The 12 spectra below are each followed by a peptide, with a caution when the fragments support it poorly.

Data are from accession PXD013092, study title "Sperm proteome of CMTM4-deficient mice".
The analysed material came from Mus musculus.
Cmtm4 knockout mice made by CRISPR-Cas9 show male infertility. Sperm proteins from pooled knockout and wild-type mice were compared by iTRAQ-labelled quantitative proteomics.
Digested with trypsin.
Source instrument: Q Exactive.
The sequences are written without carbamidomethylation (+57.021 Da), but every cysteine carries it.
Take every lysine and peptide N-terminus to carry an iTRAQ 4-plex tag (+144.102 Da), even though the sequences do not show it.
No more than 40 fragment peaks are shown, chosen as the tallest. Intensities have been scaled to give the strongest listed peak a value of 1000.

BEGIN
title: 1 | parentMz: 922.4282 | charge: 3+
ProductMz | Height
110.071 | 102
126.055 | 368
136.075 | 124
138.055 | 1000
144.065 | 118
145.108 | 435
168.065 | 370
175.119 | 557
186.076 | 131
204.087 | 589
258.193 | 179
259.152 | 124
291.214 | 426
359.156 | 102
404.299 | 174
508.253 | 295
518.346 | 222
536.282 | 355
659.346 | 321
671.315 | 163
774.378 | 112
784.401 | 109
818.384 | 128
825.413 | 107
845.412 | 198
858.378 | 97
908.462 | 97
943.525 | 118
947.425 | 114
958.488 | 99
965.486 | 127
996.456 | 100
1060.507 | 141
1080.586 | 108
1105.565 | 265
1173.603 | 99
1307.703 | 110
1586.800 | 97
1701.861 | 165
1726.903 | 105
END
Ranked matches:
* NYSIFLADINQER with an N-glycan of about 1038 Da, composition not settled (prob. 90%)
Explained peaks:
138.055,HexNAc fragment oxonium
204.087,HexNAc oxonium
175.119,y1
145.108,whole tag
168.065,HexNAc-2H2O oxonium
659.346,y5
1105.565,y9
845.412,y7
186.076,HexNAc-H2O oxonium
965.486,Y1(2+)
136.075,imm. Y
259.152,b1
144.065,HexNAc fragment oxonium
774.378,y6
1726.903,Y0
958.488,y8

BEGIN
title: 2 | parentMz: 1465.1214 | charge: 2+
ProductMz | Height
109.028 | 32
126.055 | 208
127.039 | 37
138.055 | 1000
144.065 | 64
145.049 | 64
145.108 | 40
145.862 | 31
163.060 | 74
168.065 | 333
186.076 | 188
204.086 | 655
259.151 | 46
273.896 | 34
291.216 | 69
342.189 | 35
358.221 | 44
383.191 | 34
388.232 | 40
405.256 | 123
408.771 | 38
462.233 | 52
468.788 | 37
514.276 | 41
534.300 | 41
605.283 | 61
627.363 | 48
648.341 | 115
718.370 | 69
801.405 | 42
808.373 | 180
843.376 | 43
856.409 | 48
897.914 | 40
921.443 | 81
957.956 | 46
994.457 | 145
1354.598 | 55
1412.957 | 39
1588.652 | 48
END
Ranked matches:
* N(+1216.42)VSCLWCNENK at M+1 (prob. 90%)
Modifications: an N-glycan of composition HexNAc2Hex5 on N1
Cleavages seen: 9 of 10
Protein's organism: Mus musculus
Residues the ladder does not order: S3-C4
Explained peaks:
138.055,HexNAc fragment oxonium
204.086,HexNAc oxonium
168.065,HexNAc-2H2O oxonium
186.076,HexNAc-H2O oxonium
808.373,y5
994.457,y6
405.256,y2
648.341,y4
718.370,b5
291.216,y1
144.065,HexNAc fragment oxonium
605.283,b4
1354.598,y9
856.409,Y0(2+)
259.151,b1
957.956,Y1(2+)
358.221,b2
534.300,y3
388.232,y2-NH3
145.108,whole tag

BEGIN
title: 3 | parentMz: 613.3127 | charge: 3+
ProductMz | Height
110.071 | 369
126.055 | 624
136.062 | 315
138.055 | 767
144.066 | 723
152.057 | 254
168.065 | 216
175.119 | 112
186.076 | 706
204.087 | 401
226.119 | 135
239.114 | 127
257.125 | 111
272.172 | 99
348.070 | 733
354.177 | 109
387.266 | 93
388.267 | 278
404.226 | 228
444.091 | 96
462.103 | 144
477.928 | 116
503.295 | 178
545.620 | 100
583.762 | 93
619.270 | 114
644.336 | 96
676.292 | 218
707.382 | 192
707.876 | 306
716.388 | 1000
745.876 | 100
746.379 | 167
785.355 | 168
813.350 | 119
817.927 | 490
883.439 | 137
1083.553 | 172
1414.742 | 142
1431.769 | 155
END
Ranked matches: no peptide assigned

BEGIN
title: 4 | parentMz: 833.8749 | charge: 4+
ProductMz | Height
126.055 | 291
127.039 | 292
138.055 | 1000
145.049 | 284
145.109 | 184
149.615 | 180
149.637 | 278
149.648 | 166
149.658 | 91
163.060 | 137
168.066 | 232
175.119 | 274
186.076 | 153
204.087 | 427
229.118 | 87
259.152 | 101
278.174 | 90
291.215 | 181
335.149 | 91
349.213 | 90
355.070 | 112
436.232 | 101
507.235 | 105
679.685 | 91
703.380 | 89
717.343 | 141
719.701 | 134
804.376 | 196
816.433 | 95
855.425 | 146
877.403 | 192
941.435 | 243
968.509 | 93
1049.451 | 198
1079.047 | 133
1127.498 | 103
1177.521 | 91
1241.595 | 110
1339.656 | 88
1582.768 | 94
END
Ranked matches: no reliable match

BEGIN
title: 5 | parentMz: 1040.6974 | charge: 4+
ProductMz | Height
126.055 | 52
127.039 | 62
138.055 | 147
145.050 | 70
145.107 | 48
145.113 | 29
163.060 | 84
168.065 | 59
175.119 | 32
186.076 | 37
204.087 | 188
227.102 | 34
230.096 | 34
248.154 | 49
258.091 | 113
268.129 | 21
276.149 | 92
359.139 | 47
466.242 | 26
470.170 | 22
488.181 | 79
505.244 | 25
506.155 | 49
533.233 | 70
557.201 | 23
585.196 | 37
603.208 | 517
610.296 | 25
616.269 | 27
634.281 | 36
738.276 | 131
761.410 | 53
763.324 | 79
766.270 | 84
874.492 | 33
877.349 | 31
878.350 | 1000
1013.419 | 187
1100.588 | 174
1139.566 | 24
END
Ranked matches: not identified

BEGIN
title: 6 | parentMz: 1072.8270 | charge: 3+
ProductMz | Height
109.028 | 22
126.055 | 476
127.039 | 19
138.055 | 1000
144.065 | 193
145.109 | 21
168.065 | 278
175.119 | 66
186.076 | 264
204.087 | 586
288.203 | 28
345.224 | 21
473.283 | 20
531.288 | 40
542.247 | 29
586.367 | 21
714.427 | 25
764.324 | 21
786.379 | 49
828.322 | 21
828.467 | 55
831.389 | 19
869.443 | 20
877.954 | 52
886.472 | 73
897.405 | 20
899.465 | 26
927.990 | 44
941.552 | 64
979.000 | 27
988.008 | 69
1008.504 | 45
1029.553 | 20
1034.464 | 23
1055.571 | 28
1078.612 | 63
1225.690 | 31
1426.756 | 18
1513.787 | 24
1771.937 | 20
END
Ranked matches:
* NSSNFHLNQLQGLR, glycosylated (about 1445 Da of glycan, composition uncertain) (prob. 90%)
Explained peaks:
138.055,HexNAc fragment oxonium
204.087,HexNAc oxonium
168.065,HexNAc-2H2O oxonium
186.076,HexNAc-H2O oxonium
144.065,HexNAc fragment oxonium
886.472,Y0(2+)
988.008,Y1(2+)
175.119,y1
941.552,y8
1078.612,y9
828.467,y7
1225.690,y10
288.203,y2
714.427,y6
1513.787,y13
345.224,y3
586.367,y5
145.109,whole tag
473.283,y4
1771.937,Y0
831.389,b6
1426.756,y12

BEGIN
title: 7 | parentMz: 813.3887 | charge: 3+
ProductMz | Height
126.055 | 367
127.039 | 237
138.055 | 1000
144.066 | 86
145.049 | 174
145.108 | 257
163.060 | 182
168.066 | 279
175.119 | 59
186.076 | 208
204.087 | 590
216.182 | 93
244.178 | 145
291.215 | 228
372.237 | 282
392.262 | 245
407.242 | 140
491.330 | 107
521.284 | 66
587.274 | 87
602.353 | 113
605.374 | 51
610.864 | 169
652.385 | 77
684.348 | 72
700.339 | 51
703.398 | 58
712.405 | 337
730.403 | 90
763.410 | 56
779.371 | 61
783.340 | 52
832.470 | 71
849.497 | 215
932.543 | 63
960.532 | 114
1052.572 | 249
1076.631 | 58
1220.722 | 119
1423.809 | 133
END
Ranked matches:
* VQPFN(+1216.42)VTK at M+1 (prob. 90%)
Modifications: an N-glycan of composition HexNAc2Hex5 on N5
Cleavages seen: 6 of 7
Protein's organism: Mus musculus
Residues the ladder does not order: P3-F4
Explained peaks:
138.055,HexNAc fragment oxonium
204.087,HexNAc oxonium
712.405,Y1(2+)
372.237,b2
168.066,HexNAc-2H2O oxonium
145.108,whole tag
392.262,y2
291.215,y1
849.497,y6
186.076,HexNAc-H2O oxonium
610.864,Y0(2+)
244.178,b1
1423.809,Y1
1220.722,Y0
960.532,y7-NH3
491.330,y3
216.182,a1
730.403,b5
144.066,HexNAc fragment oxonium
832.470,y6-NH3
605.374,y4

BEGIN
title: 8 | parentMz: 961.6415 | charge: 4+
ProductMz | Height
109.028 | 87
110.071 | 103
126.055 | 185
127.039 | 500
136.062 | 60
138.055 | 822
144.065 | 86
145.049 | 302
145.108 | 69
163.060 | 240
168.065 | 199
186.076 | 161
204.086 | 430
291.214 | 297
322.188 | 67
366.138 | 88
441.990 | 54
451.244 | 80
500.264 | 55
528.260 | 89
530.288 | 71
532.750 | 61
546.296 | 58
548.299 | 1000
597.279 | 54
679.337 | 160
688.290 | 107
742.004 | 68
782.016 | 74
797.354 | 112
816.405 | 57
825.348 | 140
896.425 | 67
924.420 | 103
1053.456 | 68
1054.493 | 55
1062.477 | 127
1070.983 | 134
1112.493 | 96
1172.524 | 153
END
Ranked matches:
* YGYCHVEN(+1702.58)GTHMPCK (prob. 90%)
Modifications: an N-glycan of composition HexNAc2Hex8 on N8
Mass error: +0.6 ppm
Cleavages seen: 10 of 14
Protein's organism: Mus musculus
Residues the ladder does not order: Y1-Y3, N8-T10
Explained peaks:
548.299,y3
138.055,HexNAc fragment oxonium
204.086,HexNAc oxonium
291.214,y1
168.065,HexNAc-2H2O oxonium
186.076,HexNAc-H2O oxonium
679.337,y4
1172.524,Y1(2+)
825.348,b5
1070.983,Y0(2+)
797.354,b12(2+)
688.290,b4
110.071,imm. H
924.420,b6
528.260,b3
366.138,HexHexNAc oxonium
144.065,HexNAc fragment oxonium
451.244,y2
782.016,Y1(3+)
530.288,y3-H2O
145.108,whole tag
1053.456,b7
896.425,a6
816.405,y5
500.264,a3

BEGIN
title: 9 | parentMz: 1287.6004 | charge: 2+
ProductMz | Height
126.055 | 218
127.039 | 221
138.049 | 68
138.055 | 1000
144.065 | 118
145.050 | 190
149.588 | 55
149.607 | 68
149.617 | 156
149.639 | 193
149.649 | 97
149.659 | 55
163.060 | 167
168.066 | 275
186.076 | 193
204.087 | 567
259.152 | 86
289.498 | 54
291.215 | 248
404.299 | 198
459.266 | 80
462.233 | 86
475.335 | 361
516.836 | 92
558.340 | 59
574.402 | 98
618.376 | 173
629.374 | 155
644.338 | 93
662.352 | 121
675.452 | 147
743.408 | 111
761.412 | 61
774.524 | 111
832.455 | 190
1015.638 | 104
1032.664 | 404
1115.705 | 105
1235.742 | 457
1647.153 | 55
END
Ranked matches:
* N(+1540.53)VTVALK at M+1 (prob. 90%)
Modifications: an N-glycan of composition HexNAc2Hex7 on N1
Cleavages seen: 6 of 6
Protein's organism: Mus musculus
Residues the ladder does not order: none
Explained peaks:
138.055,HexNAc fragment oxonium
204.087,HexNAc oxonium
1235.742,Y1
1032.664,Y0
475.335,y3
168.066,HexNAc-2H2O oxonium
291.215,y1
404.299,y2
186.076,HexNAc-H2O oxonium
618.376,Y1(2+)
629.374,b5
675.452,y5
144.065,HexNAc fragment oxonium
774.524,y6
574.402,y4
516.836,Y0(2+)
259.152,b1
459.266,b3
558.340,b4

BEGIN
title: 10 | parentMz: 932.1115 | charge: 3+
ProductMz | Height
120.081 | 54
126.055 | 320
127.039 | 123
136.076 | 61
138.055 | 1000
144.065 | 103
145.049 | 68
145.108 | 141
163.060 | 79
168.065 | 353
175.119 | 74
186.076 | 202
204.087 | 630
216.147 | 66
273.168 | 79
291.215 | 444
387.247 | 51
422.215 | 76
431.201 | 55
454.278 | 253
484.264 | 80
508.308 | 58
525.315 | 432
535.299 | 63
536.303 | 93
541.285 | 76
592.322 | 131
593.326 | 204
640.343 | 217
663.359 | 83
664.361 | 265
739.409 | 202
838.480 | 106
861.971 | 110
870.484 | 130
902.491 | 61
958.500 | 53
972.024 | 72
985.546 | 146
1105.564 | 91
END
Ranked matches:
* AGPN(+1054.37)GTLFVVDAYK (prob. 90%)
Modifications: an N-glycan of composition HexNAc2Hex4 on N4
Mass error: -2.5 ppm
Cleavages seen: 11 of 13
Protein's organism: Mus musculus
Residues the ladder does not order: P3-N4, T6-L7
Explained peaks:
138.055,HexNAc fragment oxonium
204.087,HexNAc oxonium
291.215,y1
525.315,y3
168.065,HexNAc-2H2O oxonium
454.278,y2
640.343,y4
186.076,HexNAc-H2O oxonium
739.409,y5
985.546,y7
145.108,whole tag
870.484,Y0(2+)
838.480,y6
144.065,HexNAc fragment oxonium
484.264,b4
273.168,b2
541.285,b5
972.024,Y1(2+)
216.147,b1
902.491,b8
136.076,imm. Y
120.081,imm. F

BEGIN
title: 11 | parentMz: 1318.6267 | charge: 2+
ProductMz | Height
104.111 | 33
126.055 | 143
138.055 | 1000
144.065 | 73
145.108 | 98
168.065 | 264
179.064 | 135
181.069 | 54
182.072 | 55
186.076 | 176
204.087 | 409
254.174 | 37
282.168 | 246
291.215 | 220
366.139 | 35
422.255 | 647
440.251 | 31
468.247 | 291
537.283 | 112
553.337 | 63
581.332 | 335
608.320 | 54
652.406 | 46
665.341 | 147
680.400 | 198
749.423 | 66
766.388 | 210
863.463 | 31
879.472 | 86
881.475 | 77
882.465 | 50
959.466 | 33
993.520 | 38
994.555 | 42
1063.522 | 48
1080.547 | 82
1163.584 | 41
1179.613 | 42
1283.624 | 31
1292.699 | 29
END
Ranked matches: no confident match

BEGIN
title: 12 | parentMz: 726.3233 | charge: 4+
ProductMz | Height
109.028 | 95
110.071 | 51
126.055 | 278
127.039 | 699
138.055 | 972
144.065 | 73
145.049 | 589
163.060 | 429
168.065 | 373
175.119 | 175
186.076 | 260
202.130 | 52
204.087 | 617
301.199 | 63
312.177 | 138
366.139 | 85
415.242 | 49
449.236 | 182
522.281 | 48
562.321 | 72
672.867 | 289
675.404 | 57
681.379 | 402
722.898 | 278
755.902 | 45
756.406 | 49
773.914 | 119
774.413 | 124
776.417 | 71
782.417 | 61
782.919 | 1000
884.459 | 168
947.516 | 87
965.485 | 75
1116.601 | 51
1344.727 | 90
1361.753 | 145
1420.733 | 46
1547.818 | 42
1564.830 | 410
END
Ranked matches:
* GVN(+1540.53)GSQLLHHR (prob. 90%)
Modifications: an N-glycan of composition HexNAc2Hex7 on N3
Mass error: -3.1 ppm
Cleavages seen: 8 of 10
Protein's organism: Mus musculus
Residues the ladder does not order: G4-Q6
Explained peaks:
782.919,Y1(2+)
138.055,HexNAc fragment oxonium
204.087,HexNAc oxonium
1564.830,Y1
681.379,Y0(2+)
168.065,HexNAc-2H2O oxonium
186.076,HexNAc-H2O oxonium
449.236,y3
175.119,y1
884.459,Y2(2+)
1361.753,Y0
312.177,y2
947.516,y8
366.139,HexHexNAc oxonium
965.485,Y3(2+)
144.065,HexNAc fragment oxonium
562.321,y4
301.199,b2
675.404,y5
202.130,b1
110.071,imm. H
415.242,b3
522.281,y9-H2O(2+)